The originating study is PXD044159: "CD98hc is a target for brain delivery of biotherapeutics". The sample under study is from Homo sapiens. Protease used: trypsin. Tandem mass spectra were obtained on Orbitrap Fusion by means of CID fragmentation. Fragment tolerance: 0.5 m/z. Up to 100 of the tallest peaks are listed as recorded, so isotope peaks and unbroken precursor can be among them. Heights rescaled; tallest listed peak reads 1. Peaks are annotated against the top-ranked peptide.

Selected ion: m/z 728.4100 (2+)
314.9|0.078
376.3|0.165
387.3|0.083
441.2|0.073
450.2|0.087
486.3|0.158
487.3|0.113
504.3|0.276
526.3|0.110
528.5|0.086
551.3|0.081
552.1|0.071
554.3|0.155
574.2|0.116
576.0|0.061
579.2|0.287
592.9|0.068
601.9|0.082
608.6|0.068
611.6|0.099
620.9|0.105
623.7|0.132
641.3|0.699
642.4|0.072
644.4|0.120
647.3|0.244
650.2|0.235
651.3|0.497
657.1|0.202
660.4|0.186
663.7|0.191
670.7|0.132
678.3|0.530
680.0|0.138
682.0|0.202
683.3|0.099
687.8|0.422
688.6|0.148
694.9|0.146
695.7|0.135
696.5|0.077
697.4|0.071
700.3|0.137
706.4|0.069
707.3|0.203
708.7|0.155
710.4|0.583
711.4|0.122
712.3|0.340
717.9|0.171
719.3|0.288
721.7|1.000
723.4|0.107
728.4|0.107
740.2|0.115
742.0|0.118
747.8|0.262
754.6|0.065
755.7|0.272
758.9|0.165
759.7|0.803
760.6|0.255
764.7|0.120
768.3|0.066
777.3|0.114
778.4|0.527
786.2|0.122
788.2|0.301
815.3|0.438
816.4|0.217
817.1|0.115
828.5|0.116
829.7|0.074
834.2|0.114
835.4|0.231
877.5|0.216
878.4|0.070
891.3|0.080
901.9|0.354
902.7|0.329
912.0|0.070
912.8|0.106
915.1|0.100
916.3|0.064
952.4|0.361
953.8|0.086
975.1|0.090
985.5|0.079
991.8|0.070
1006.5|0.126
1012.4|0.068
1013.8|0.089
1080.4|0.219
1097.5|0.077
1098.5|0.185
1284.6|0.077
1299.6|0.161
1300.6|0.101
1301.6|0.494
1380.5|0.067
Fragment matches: 376.3 (y1), 450.2 (b2), 486.3 (y2-H2O), 504.3 (y2), 551.3 (a3), 579.2 (b3), 641.3 (y3), 642.4 (y3 iso1), 660.4 (b4-H2O), 678.3 (b4), 719.3 (precursor-H2O^2+), 778.4 (y4), 815.3 (b5), 816.4 (b5 iso1), 877.5 (y5), 878.4 (y5 iso1), 952.4 (b6), 1006.5 (y6), 1080.4 (b7)
Call: (+229.16)-GYEVHHQK(+229.16)
Confidence: 99%
Not ruled out: none
Monoisotopic mass: 1454.8036 Da; Explained intensity: 27%; Bond coverage: 6 of 7; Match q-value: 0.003; Protein: Amyloid-beta precursor protein (APP, P05067); Residues: 680-687; Protein's organism: Homo sapiens; Measured neutral mass: 1454.805 Da; Termini: one end was not made by the enzyme